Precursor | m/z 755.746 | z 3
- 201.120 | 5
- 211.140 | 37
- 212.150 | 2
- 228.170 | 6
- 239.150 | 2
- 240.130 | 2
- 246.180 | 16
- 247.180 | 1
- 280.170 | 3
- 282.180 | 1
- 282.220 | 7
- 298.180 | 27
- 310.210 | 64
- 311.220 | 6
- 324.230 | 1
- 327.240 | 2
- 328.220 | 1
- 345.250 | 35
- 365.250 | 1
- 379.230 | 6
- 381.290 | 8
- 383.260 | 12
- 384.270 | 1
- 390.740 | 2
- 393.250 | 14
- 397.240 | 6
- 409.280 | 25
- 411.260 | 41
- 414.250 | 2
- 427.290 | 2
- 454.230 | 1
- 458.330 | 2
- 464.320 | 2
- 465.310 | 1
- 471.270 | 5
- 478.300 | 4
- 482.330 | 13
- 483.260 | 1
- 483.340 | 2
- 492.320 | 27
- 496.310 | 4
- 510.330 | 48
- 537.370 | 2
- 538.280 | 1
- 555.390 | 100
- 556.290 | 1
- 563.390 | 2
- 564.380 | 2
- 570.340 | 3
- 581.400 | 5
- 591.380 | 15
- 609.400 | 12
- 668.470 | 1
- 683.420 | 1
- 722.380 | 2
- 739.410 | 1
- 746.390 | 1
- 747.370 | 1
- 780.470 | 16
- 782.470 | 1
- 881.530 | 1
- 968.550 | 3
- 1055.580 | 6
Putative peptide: QKPTGVGAPTSSVSSTPLVGPAAR (fairly high)
Elemental formula: C97H165N29O33
Calculated monoisotopic mass: 2264.2125 Da
Backbone bonds with an ion: 10 of 23
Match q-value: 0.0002
Protein match: Symplekin scaffold protein (Sympk, A0A0G2K1E5)
Protein's organism: Rattus norvegicus
Measured neutral mass: 2264.216 Da
Order taken from the database: Q1-A8, P9-S12, P21-R24
Fragment ions: 239.150 (b2-H2O); 240.130 (b2-NH3); 390.740 (y8(2+)); 414.250 (y4); 471.270 (y5); 556.290 (b12(2+)); 570.340 (y6); 683.420 (y7); 722.380 (b8-NH3); 739.410 (b8); 780.470 (y8); 881.530 (y9); 968.550 (y10); 1055.580 (y11)

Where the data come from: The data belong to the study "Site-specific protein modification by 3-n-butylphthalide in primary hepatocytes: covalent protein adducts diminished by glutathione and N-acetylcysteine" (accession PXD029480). The sample was obtained from Rattus norvegicus. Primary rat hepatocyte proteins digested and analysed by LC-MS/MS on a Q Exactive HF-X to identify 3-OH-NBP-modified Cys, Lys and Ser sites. enzyme=trypsin. Instrument used: Q Exactive HF-X.